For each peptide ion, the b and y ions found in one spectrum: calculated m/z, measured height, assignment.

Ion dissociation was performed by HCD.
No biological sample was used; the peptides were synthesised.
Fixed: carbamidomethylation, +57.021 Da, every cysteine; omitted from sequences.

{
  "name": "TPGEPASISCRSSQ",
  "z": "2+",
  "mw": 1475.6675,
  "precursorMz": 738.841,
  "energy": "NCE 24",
  "peaks": {"1092.510": [100, "y10"],"385.172": [74, "b4"],"546.759": [36, "y10++"],"688.317": [36, "y13++"],"724.304": [19, "y6"],"1278.574": [12, "y12"],"924.420": [11, "y8"],"147.076": [9, "y1"],"199.108": [9, "b2"],"256.129": [8, "b3"],"837.388": [8, "y7"],"639.791": [7, "y12++"],"553.262": [6, "b6"],"640.294": [6, "b7"],"665.806": [6, "b13++"],"995.457": [6, "y9"],"234.108": [5, "y2"],"753.378": [5, "b8"],"637.272": [3, "y5"],"1330.606": [3, "b13"],"611.280": [2, "y11++"],"622.290": [2, "b12++"],"1221.553": [2, "y11"],"477.242": [1, "y4"],"578.774": [1, "b11++"],"1243.574": [1, "b12"]}
}

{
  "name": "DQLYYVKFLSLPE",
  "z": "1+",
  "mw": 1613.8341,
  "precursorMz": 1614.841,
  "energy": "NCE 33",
  "peaks": {"357.177": [100, "b3"],"244.093": [67, "b2"],"520.240": [67, "b4"],"683.304": [39, "b5"],"1057.535": [29, "b8"],"782.372": [21, "b6"],"1170.619": [11, "b9"],"833.477": [7, "y7"],"245.113": [5, "y2"],"1257.651": [4, "b10"],"910.467": [2, "b7"],"932.545": [2, "y8"]}
}

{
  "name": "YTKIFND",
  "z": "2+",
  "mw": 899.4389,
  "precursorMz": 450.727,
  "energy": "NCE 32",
  "peaks": {"737.383": [100, "y6"],"636.335": [97, "y5"],"134.045": [81, "y1"],"248.088": [66, "y2"],"506.297": [45, "b4"],"395.156": [41, "y3"],"265.118": [34, "b2"],"653.366": [23, "b5"],"393.213": [20, "b3"],"508.240": [19, "y4"]}
}

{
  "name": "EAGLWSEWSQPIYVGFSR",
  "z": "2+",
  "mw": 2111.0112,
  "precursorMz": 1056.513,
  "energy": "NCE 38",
  "peaks": {"938.509": [100, "y8"],"466.241": [51, "y4"],"1153.600": [46, "y10"],"258.108": [39, "b3"],"728.373": [31, "y6"],"1339.679": [30, "y11"],"565.309": [26, "y5"],"1555.754": [22, "y13"],"1066.568": [17, "y9"],"175.119": [16, "y1"],"1468.722": [12, "y12"],"371.193": [11, "b4"],"262.151": [10, "y2"],"557.272": [9, "b5"],"201.087": [8, "b2"],"409.219": [7, "y3"],"644.304": [5, "b6"],"773.346": [4, "b7"],"841.457": [4, "y7"],"1741.833": [3, "y14"]}
}

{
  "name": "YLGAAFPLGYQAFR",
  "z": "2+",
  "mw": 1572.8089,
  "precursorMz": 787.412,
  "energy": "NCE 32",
  "peaks": {"951.505": [100, "y8"],"1098.573": [30, "y9"],"1297.669": [27, "y12"],"1169.610": [21, "y10"],"334.176": [15, "b3"],"476.250": [11, "b5"],"741.368": [11, "y6"],"277.155": [9, "b2"],"854.452": [6, "y7"],"405.213": [4, "b4"],"1240.647": [4, "y11"],"175.119": [3, "y1"],"521.283": [3, "y4"],"549.790": [3, "y9++"],"393.224": [2, "y3"],"623.319": [2, "b6"],"684.346": [2, "y5"],"322.187": [1, "y2"]}
}

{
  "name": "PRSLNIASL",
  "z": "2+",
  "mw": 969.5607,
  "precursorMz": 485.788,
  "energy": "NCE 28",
  "peaks": {"752.441": [100, "b7"],"219.134": [88, "y2"],"568.320": [57, "b5"],"681.404": [57, "b6"],"132.102": [47, "y1"],"839.473": [27, "b8"],"341.206": [26, "b6++"],"420.240": [16, "b8++"],"376.724": [14, "b7++"],"284.664": [11, "b5++"],"454.277": [9, "b4"],"290.171": [7, "y3"],"254.161": [3, "b2"]}
}

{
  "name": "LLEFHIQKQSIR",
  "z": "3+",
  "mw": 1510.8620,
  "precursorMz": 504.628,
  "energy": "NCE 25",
  "peaks": {"643.354": [100, "y10++"],"699.896": [44, "y11++"],"505.295": [23, "b8++"],"578.833": [18, "y9++"],"227.175": [13, "b2"],"503.294": [3, "y4"],"759.447": [3, "y6"],"175.119": [2, "y1"],"356.218": [2, "b3"],"375.235": [2, "y3"],"436.769": [2, "y7++"],"631.389": [2, "y5"],"872.531": [2, "y7"],"640.345": [1, "b5"]}
}

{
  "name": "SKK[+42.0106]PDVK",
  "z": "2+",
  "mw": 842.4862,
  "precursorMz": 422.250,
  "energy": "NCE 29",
  "peaks": {"246.181": [100, "y2"],"147.113": [61, "y1"],"628.366": [57, "y5"],"386.240": [55, "b3"],"458.261": [45, "y4"],"598.320": [38, "b5"],"216.134": [19, "b2"],"378.734": [9, "y6++"],"697.388": [9, "b6"],"361.208": [6, "y3"],"242.150": [3, "b4++"]}
}

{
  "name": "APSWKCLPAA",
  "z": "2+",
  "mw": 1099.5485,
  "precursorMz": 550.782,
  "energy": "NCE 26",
  "peaks": {"515.263": [100, "y9++"],"258.145": [85, "y3"],"843.418": [78, "b7"],"932.466": [47, "y8"],"506.258": [46, "b9++"],"470.739": [40, "b8++"],"169.097": [34, "b2"],"659.354": [17, "y6"],"845.434": [15, "y7"],"422.213": [11, "b7++"],"256.129": [10, "b3"],"570.303": [7, "b5"],"730.334": [6, "b6"],"161.092": [5, "y2"],"371.229": [5, "y4"],"466.737": [5, "y8++"],"1029.519": [4, "y9"],"442.208": [3, "b4"],"1011.508": [3, "b9"],"531.260": [2, "y5"]}
}

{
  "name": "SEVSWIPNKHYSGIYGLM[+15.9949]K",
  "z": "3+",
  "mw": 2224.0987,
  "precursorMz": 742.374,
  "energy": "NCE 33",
  "peaks": {"217.082": [100, "b2"],"762.387": [59, "y13++"],"294.148": [19, "y2"],"316.150": [18, "b3"],"955.485": [15, "y16++"],"1184.577": [15, "y10"],"884.455": [13, "y8"],"818.929": [11, "y14++"],"1047.518": [11, "y9"],"1523.767": [11, "y13"],"403.182": [10, "b4"],"464.254": [10, "y4"],"627.317": [10, "y5"],"147.113": [9, "y1"],"797.423": [6, "y7"],"656.840": [5, "y11++"],"592.792": [4, "y10++"],"1005.019": [4, "y17++"],"407.232": [3, "y3"],"589.262": [3, "b5"],"713.861": [2, "y12++"],"740.401": [2, "y6"],"743.360": [2, "b13++"],"909.944": [2, "b16++"],"911.969": [2, "y15++"],"966.486": [2, "b17++"],"1312.672": [2, "y11"],"702.346": [1, "b6"],"1426.715": [1, "y12"]}
}

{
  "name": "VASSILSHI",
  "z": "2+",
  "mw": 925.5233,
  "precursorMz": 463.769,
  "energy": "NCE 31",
  "peaks": {"269.161": [100, "y2"],"756.425": [90, "y7"],"171.113": [84, "b2"],"356.193": [75, "y3"],"469.277": [51, "y4"],"827.462": [45, "y8"],"582.361": [30, "y5"],"669.393": [24, "y6"],"132.102": [14, "y1"],"258.145": [10, "b3"],"291.684": [4, "y5++"],"795.436": [3, "b8"]}
}

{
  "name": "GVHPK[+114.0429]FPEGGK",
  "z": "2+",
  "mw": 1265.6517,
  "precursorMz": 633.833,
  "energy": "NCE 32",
  "peaks": {"973.510": [100, "y8"],"487.251": [74, "y5"],"294.156": [59, "b3"],"634.320": [55, "y6"],"555.788": [50, "y9++"],"261.156": [26, "y3"],"633.347": [11, "b5"],"780.415": [11, "b6"],"147.113": [8, "y1"],"876.457": [8, "y7"],"1006.510": [8, "b8"],"204.134": [7, "y2"],"605.322": [4, "y10++"],"1120.553": [4, "b10"],"390.198": [3, "y4"],"877.468": [3, "b7"],"1063.532": [2, "b9"],"1110.569": [2, "y9"],"157.097": [1, "b2"],"391.209": [1, "b4"],"560.780": [1, "b10++"]}
}

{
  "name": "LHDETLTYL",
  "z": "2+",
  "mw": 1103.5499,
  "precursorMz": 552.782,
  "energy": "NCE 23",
  "peaks": {"810.399": [100, "b7"],"295.165": [93, "y2"],"973.463": [42, "b8"],"132.102": [36, "y1"],"709.352": [31, "b6"],"396.213": [11, "y3"],"405.703": [9, "b7++"],"596.267": [9, "b5"],"487.235": [8, "b8++"],"251.150": [3, "b2"],"495.220": [3, "b4"],"366.177": [2, "b3"]}
}